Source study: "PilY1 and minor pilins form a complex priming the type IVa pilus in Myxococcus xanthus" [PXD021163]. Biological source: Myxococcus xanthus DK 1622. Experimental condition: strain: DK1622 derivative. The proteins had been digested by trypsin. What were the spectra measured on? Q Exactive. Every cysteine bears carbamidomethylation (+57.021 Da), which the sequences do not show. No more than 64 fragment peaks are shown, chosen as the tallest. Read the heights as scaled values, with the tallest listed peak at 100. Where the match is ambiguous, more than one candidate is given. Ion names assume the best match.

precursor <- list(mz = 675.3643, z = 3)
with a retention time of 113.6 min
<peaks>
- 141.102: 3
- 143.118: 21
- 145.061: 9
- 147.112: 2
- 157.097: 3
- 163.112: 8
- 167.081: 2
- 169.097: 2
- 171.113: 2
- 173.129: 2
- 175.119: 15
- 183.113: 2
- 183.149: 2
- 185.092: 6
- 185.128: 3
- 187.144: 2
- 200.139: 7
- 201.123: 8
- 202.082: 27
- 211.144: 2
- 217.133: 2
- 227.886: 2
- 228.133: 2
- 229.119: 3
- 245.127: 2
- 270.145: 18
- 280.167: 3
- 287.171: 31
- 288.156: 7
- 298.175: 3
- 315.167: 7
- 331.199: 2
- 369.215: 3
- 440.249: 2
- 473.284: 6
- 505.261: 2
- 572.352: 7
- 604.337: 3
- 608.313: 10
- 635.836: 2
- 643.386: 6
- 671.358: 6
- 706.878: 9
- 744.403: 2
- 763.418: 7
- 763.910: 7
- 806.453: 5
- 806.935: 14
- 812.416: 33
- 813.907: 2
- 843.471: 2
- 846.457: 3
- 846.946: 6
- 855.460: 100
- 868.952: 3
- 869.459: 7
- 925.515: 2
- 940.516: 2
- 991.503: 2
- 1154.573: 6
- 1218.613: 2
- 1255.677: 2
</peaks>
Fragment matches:
143.118: int. GI-CO
145.061: b2
157.097: int. PS-CO
167.081: int. PS-H2O
171.113: int. GI
173.129: int. SL-CO
175.119: y1
183.113: int. SL-H2O
183.149: int. IP-CO
185.092: int. PS
185.128: int. LA
201.123: int. SL
202.082: b3
211.144: int. IP
228.133: int. GGI
280.167: int. IPS-H2O
287.171: a4
298.175: int. IPS
315.167: b4
369.215: int. PSLA
440.249: int. PSLAA
635.836: y10²⁺
671.358: y11²⁺
706.878: y12²⁺
763.418: y13²⁺
806.935: y14²⁺
846.457: y15-H2O²⁺
846.946: y15-NH3²⁺
855.460: y15²⁺
940.516: y17²⁺
1154.573: y9-NH3
What it could be:
1. SGGIPSLAAVYLCSFLGRR (confidence 0.99)
Chemical formula: C90H146N26O25S | Precursor error: +1.9 ppm | Share of listed intensity explained: 65% | Bonds covered: 9 of 18 | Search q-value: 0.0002 | Source protein: Methyltransferase (MXAN_4597, Q1D3K8) | Residues: 76-94 | Protein's organism: Myxococcus xanthus | Measured neutral mass: 2023.071 Da